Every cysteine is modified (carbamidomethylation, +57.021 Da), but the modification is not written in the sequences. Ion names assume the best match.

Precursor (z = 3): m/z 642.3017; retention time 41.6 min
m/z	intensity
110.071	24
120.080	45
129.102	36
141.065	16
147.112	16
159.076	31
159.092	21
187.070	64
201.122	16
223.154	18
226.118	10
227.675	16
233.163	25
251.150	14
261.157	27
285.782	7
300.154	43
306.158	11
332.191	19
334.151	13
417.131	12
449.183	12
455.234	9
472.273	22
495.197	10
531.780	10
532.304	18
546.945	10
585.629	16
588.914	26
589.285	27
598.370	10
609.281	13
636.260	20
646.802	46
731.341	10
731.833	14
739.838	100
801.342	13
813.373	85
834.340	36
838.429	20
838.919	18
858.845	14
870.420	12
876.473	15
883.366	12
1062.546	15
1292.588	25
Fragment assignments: imm. F at 120.080, y1-18 at 129.102, y1 at 147.112, a2 at 159.076, imm. W at 159.092, b2 at 187.070, int TV at 201.122, y2 at 261.157, b3 at 300.154, int FW-28 at 306.158, y3 at 332.191, int FW at 334.151, int FWD at 449.183, y5 at 532.304, y11^2 at 589.285, y12^2 at 646.802, y13^2 at 739.838, y14^2 at 813.373, y8 at 876.473, y10 at 1062.546, y12 at 1292.588
First choice: GELFWDN[+0.9840]GETKDTVANK - 99%
Modifications: deamidation on N7; Monoisotopic mass: 1923.8850 Da; Mass error: -0.9 ppm; Cleavages seen: 11 of 16; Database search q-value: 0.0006; Precursor neutral mass: 1923.883 Da

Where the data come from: Sample source (organism): Homo sapiens. Recorded for this sample: material: colon biopsy tissue; clinical group: severe ulcerative colitis; treatment: none (no infliximab history). Enzyme used for proteolysis: trypsin. Fragmentation: HCD; instrument: Orbitrap Exploris 480.